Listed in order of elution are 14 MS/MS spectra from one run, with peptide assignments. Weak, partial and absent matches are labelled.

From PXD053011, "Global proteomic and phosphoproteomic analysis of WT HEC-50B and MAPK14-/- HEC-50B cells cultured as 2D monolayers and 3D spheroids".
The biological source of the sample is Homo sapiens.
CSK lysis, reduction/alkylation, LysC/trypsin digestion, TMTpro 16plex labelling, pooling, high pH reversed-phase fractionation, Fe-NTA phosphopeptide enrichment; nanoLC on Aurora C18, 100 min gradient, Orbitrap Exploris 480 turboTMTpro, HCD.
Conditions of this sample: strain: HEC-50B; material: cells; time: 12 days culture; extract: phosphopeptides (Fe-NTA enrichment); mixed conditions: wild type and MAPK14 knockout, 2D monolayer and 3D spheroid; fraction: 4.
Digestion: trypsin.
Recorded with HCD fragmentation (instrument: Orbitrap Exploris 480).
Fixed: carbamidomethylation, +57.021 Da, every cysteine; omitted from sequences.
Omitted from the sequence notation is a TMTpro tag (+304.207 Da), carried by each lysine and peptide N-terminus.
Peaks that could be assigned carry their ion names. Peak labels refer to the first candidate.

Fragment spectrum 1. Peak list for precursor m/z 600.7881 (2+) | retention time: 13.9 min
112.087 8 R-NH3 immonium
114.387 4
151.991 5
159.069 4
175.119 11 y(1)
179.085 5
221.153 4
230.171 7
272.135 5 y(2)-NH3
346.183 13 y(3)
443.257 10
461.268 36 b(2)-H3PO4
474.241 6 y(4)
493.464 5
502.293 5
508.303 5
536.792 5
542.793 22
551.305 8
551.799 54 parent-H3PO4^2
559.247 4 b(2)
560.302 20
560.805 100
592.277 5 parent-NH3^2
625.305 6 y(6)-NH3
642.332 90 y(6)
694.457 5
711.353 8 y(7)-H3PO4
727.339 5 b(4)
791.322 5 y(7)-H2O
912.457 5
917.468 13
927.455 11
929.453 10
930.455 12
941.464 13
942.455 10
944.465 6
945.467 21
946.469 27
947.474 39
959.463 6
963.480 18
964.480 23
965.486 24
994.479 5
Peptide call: SS(+79.97)PAQGNR
Certainty: 90%
Other contenders: none close
Theoretical neutral mass: 1199.5621 Da; Precursor mass error: -0.3 ppm; Bond coverage: 4 of 7

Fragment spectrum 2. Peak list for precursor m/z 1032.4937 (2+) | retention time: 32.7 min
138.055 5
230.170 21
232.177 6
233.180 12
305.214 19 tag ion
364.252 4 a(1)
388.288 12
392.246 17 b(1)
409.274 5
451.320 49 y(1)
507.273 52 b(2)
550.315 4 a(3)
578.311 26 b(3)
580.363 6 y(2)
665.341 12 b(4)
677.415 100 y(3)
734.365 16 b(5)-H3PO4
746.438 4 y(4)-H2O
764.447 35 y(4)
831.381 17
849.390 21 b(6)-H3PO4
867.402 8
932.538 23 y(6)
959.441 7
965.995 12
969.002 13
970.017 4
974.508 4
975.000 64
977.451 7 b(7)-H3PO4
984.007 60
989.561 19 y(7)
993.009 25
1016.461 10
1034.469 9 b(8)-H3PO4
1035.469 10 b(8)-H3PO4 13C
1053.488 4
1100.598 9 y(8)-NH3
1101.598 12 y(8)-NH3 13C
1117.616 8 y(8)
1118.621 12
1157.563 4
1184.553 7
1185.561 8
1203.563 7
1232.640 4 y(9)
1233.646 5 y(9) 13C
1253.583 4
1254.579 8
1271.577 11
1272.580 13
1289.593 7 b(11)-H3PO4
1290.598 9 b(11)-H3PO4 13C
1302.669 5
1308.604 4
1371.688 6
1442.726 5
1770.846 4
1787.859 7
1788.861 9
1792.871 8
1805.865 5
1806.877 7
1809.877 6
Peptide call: SDASS(+79.97)DQGPASPEK
Certainty: 98%
Other contenders: none close
Theoretical neutral mass: 2062.9705 Da; Precursor mass error: +1.1 ppm; Bond coverage: 12 of 13

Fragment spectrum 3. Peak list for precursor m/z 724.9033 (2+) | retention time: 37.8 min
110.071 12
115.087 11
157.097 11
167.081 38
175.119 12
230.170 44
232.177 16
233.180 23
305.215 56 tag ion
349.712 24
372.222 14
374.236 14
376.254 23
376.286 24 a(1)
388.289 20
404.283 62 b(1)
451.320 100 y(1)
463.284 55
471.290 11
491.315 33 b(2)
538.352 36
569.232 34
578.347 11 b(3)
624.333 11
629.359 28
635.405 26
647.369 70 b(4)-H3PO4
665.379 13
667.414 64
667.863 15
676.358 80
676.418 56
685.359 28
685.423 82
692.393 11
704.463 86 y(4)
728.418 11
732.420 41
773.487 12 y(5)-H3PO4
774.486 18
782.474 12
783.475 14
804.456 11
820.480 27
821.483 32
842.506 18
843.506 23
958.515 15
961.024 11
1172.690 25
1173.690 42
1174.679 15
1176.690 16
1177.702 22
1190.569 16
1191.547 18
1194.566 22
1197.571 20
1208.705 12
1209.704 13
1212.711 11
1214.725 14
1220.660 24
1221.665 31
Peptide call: VSSS(+79.97)PGVK
Certainty: 98%
Other contenders: none close
Theoretical neutral mass: 1447.7933 Da; Precursor mass error: -0.9 ppm; Bond coverage: 5 of 7

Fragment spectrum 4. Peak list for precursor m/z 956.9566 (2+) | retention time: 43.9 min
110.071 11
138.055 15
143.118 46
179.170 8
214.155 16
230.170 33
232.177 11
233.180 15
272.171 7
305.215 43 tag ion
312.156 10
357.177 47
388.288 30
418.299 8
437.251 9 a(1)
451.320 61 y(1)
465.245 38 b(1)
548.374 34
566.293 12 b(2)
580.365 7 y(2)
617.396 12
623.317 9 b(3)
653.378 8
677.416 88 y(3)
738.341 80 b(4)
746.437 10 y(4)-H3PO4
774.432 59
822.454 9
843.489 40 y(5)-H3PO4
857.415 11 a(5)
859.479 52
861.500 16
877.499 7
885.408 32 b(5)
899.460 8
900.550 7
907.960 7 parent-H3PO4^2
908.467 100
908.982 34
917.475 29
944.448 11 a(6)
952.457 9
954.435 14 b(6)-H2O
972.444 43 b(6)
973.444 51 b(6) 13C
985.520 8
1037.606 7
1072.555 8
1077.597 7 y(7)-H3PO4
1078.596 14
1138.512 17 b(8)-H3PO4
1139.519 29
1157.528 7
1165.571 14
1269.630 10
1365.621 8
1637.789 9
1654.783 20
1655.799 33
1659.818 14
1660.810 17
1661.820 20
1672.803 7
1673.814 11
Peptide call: CTGDFSPS(+79.97)PEK
Certainty: 95%
Other contenders: none close
Theoretical neutral mass: 1911.8935 Da; Precursor mass error: +2.7 ppm; Bond coverage: 9 of 10

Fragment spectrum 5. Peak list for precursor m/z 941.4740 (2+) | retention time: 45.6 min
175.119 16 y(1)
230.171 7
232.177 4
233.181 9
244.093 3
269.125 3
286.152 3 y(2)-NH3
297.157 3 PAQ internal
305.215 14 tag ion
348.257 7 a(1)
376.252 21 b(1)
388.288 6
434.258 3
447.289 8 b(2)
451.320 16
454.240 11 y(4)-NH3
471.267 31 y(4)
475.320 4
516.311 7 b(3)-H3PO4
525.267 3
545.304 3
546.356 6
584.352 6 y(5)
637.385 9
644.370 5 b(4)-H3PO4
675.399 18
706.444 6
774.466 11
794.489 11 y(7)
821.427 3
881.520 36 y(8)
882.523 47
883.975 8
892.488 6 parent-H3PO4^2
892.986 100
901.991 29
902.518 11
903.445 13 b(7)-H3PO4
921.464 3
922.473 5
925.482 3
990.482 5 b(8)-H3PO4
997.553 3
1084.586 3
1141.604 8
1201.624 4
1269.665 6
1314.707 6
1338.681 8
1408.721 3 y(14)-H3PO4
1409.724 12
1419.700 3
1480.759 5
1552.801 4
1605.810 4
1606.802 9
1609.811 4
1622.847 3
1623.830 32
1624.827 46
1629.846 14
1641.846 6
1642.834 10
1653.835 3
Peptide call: AAS(+79.97)QGSDSPLLPAQR
Certainty: 80%
Other contenders: AASQGS(+79.97)DSPLLPAQR, 15%
The fragments leave the site open.

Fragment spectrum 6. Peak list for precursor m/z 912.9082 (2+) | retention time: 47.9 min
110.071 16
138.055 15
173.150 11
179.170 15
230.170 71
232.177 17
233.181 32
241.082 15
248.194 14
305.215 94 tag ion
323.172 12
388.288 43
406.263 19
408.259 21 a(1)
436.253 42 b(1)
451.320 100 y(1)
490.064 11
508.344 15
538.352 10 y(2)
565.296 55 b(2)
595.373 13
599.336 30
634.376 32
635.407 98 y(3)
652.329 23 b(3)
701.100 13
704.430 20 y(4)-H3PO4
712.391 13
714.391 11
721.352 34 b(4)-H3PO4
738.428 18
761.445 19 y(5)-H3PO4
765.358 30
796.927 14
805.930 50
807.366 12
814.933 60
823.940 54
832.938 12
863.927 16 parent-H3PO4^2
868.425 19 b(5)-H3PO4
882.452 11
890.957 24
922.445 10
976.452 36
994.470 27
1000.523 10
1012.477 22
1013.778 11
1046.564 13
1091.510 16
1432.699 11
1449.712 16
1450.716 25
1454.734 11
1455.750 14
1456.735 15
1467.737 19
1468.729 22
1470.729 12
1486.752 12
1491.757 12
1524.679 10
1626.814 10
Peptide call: MESS(+79.97)FGS(+79.97)PSK
Certainty: 98%
Other contenders: none close
Theoretical neutral mass: 1823.8063 Da; Precursor mass error: -2.4 ppm; Bond coverage: 6 of 9

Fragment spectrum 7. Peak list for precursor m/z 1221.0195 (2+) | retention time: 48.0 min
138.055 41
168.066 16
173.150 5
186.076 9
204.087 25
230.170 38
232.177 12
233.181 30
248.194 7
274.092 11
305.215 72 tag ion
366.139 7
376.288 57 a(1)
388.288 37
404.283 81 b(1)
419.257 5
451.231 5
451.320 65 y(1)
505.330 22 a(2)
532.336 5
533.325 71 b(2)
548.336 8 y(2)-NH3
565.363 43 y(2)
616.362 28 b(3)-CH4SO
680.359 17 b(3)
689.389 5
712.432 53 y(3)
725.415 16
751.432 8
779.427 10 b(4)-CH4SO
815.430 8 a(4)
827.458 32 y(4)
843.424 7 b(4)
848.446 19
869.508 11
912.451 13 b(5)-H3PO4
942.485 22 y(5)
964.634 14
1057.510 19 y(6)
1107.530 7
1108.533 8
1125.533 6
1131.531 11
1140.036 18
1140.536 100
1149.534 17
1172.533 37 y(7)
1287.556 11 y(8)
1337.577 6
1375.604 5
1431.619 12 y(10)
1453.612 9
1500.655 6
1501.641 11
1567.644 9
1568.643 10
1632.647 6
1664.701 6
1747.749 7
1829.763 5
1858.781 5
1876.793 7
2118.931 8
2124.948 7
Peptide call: VEM(+15.99)YS(+79.97)GSDDDDDFNK
Certainty: 98%
Other contenders: none close
Theoretical neutral mass: 2440.0275 Da; Precursor mass error: -1.2 ppm; Bond coverage: 13 of 14

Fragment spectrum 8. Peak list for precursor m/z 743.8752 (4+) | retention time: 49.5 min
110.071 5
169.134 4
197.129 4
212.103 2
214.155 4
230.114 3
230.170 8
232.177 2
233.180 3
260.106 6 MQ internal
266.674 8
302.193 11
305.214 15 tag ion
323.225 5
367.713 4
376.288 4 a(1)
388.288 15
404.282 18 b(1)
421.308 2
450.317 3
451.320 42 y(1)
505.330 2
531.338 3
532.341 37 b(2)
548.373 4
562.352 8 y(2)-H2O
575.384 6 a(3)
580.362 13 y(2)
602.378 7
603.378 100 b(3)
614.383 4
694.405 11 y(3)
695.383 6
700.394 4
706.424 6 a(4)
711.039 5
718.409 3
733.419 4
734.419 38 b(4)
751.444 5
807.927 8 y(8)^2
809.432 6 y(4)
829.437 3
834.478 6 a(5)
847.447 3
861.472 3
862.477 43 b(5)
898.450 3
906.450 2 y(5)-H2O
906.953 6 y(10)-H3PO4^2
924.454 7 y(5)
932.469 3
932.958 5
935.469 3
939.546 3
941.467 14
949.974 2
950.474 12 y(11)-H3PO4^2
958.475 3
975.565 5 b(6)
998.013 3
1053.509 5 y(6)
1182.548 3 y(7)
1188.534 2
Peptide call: VQAMQISS(+79.97)EKEEDDNEK
Certainty: 80%
Other contenders: VQAMQIS(+79.97)SEKEEDDNEK, 15%
The fragments leave the site open.

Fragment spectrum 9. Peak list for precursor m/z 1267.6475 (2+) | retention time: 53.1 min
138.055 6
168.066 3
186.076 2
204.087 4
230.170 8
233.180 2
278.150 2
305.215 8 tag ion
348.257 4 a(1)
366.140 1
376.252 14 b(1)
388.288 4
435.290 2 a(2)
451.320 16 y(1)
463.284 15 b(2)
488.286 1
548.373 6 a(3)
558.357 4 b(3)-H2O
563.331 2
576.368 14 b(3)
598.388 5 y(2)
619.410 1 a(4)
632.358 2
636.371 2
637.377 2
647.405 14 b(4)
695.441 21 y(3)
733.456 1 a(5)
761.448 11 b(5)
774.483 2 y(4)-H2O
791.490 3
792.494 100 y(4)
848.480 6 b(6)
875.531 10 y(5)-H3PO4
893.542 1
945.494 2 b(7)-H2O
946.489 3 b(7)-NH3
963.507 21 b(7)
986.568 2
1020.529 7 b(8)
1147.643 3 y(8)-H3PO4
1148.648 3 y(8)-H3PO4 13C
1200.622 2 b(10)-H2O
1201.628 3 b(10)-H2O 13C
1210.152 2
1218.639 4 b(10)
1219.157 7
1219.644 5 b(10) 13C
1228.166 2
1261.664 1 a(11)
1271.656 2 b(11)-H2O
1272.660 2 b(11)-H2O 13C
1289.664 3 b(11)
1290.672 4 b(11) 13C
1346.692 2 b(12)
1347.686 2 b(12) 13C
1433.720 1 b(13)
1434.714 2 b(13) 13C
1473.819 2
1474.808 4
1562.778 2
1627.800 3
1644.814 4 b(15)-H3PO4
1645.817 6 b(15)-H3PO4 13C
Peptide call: ASIANSDGPTAGSQT(+79.97)PPFK
Certainty: 90%
Other contenders: ASIANSDGPTAGS(+79.97)QTPPFK, 10%
The fragments leave the site open.
Theoretical neutral mass: 2533.2711 Da; Precursor mass error: +3.7 ppm; Bond coverage: 16 of 18

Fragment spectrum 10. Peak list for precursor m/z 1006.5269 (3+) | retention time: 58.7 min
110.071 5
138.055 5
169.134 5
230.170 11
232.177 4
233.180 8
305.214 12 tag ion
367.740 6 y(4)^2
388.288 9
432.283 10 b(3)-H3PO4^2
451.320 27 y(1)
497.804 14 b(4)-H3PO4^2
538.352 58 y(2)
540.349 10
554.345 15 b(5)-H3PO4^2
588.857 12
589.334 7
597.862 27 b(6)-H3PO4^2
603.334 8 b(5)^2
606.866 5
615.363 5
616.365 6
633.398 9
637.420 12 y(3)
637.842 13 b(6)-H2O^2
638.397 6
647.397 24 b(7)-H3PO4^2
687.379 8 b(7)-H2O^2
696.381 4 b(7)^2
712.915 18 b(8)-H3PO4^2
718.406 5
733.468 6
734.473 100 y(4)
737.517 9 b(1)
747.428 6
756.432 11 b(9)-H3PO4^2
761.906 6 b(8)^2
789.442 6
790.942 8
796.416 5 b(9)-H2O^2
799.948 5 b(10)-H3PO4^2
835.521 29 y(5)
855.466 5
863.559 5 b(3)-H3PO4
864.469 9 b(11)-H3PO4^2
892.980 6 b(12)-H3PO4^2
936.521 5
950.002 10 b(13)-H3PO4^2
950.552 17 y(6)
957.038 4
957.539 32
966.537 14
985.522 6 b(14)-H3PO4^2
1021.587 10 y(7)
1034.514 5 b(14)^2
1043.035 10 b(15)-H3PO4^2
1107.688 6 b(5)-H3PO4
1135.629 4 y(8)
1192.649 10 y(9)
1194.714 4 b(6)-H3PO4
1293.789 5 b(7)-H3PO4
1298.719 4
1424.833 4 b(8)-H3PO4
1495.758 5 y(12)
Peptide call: KGS(+79.97)MISVMSSEGNADTPVSK
Certainty: 99%
Other contenders: none close
Theoretical neutral mass: 3016.5432 Da; Precursor mass error: +5.2 ppm; Bond coverage: 13 of 19

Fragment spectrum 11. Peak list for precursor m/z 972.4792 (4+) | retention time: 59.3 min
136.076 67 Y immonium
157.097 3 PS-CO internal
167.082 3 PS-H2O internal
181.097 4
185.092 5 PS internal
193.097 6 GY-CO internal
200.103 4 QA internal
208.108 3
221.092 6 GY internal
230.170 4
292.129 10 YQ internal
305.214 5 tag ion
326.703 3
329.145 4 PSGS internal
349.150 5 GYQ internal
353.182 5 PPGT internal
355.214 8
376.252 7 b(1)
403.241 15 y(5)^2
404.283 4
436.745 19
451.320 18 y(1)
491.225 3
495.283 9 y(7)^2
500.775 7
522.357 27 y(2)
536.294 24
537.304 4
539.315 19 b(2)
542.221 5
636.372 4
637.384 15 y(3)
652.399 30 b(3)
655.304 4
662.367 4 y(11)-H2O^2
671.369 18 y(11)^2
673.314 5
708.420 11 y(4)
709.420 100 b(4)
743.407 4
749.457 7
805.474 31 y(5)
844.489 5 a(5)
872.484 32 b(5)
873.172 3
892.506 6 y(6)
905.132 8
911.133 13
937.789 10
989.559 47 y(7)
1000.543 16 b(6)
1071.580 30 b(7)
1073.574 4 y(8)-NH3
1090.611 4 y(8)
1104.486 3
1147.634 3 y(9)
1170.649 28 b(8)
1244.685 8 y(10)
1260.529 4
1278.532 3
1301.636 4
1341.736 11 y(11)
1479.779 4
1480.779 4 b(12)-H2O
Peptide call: AYLGYQAVPSGSSGSLSTSSSSS(+79.97)PPGTPSPADAK
Certainty: 20%
Other contenders: AYLGYQAVPS(+79.97)GSSGSLSTSSSSSPPGTPSPADAK, 15%; AYLGYQAVPSGS(+79.97)SGSLSTSSSSSPPGTPSPADAK, 15%; AYLGYQAVPSGSSGS(+79.97)LSTSSSSSPPGTPSPADAK, 5%; none of these, 45%
The fragments leave the site open.

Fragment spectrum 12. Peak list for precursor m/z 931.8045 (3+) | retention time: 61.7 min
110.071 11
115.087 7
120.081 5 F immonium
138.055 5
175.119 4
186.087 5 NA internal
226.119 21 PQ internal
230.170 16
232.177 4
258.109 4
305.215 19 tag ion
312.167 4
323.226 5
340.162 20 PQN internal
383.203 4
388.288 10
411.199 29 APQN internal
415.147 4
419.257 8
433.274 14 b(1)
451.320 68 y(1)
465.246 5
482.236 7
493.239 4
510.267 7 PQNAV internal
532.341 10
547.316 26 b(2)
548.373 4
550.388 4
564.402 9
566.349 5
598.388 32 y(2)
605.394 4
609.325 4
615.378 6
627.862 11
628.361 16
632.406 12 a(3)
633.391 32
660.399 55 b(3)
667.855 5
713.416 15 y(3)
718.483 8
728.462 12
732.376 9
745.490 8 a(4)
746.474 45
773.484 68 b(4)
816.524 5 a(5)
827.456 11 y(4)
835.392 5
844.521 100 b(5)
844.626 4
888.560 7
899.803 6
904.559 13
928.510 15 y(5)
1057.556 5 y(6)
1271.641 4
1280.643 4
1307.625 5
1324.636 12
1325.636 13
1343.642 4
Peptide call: QNLLAPQNAVS(+79.97)SEETNDFK
Certainty: 55%
Other contenders: QNLLAPQNAVSS(+79.97)EETNDFK, 45%
The fragments leave the site open.

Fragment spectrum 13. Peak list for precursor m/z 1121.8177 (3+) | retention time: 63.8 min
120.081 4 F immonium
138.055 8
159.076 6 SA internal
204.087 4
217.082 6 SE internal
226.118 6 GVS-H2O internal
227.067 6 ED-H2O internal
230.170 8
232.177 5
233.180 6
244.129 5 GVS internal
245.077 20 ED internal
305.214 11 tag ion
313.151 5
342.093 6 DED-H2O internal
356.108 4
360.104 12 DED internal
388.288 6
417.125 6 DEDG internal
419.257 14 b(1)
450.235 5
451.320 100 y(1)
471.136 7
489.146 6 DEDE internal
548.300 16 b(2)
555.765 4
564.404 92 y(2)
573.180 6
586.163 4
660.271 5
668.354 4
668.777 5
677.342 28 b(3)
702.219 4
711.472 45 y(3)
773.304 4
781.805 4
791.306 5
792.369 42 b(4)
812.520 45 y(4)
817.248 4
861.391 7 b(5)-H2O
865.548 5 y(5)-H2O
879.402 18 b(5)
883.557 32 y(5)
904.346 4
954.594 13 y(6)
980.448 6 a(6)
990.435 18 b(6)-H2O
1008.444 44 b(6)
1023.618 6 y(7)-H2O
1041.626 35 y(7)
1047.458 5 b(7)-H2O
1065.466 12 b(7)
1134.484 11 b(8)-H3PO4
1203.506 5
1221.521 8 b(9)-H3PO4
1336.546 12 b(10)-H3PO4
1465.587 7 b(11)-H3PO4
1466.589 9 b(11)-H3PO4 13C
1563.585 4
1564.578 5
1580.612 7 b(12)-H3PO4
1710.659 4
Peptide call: NEEDSEGS(+79.97)SDEDEDEDGVSAATFLK
Certainty: 60%
Other contenders: NEEDSEGSS(+79.97)DEDEDEDGVSAATFLK, 35%
The fragments leave the site open.

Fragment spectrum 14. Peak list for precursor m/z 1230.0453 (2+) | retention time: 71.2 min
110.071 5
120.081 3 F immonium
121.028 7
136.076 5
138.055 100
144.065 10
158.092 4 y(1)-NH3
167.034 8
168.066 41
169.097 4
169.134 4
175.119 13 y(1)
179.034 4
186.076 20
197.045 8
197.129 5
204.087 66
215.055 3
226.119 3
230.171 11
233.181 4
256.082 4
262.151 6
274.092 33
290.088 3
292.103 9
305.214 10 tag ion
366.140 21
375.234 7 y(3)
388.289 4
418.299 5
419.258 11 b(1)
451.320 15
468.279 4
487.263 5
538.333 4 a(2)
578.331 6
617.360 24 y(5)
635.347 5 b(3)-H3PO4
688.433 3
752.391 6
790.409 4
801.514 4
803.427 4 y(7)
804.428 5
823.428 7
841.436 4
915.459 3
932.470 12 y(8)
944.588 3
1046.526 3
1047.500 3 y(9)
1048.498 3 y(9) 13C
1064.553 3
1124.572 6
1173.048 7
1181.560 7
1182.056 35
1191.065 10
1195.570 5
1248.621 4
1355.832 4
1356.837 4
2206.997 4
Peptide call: NFS(+79.97)CGSVEFDEADLESLR
Certainty: 70%
Other contenders: NFSCGS(+79.97)VEFDEADLESLR, 20%
The fragments leave the site open.